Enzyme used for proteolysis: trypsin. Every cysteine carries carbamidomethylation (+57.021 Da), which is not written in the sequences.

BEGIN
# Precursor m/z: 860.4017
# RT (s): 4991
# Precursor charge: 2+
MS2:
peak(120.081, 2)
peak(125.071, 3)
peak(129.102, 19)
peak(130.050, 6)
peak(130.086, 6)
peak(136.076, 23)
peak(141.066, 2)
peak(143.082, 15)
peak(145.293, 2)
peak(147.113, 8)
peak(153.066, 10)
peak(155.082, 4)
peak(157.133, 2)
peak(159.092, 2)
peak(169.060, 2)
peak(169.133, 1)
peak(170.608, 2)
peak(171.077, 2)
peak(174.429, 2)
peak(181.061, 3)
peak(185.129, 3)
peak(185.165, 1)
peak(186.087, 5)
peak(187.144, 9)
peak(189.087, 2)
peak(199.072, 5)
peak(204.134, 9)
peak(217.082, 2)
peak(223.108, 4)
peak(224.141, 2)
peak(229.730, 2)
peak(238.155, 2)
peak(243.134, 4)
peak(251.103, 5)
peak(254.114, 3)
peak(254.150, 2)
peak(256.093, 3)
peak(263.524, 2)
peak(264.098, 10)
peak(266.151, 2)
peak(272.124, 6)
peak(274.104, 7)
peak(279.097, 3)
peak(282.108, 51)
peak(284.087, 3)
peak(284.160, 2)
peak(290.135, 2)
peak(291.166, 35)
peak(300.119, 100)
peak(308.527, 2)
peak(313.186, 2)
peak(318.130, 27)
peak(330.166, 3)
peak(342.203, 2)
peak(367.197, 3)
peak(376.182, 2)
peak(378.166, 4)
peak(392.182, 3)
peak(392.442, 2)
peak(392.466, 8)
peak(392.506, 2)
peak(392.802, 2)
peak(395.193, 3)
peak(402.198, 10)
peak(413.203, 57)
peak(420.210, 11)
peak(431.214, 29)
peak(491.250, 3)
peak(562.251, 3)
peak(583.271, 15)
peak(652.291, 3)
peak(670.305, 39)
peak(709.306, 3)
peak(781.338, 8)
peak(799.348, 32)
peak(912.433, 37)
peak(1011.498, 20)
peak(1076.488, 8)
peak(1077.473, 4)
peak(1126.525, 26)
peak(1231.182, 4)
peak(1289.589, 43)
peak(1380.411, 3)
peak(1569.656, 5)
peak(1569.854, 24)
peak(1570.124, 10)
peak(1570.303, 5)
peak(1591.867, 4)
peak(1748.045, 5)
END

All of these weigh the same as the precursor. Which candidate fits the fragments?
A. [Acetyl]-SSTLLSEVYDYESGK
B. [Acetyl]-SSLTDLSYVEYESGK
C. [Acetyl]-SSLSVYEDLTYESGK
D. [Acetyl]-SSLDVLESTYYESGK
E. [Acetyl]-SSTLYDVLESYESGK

Result: E, [Acetyl]-SSTLYDVLESYESGK.

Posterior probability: 0.99
Peaks accounted for:
300.119,b3-H2O
413.203,b4-H2O
1289.589,y11
670.305,y6
912.433,y8
291.166,y3
799.348,y7
431.214,b4
318.130,b3
1126.525,y10
136.076,imm(Y)
1011.498,y9
129.102,y1-H2O
583.271,y5
420.210,y4
402.198,y4-H2O
204.134,y2
781.338,y7-H2O
147.113,y1
274.104,int(ESG)
130.050,b1
130.086,y1-NH3
199.072,b2-H2O
251.103,int(SY)
243.134,int(LE)
378.166,int(YDV)
223.108,int(SY-CO)
392.182,int(LYD)
491.250,int(LYDV)
279.097,int(YD)
330.166,int(LES)
256.093,int(ESG-H2O)
652.291,y6-H2O
709.306,b6
189.087,a2
217.082,b2
342.203,int(VLE)
290.135,a3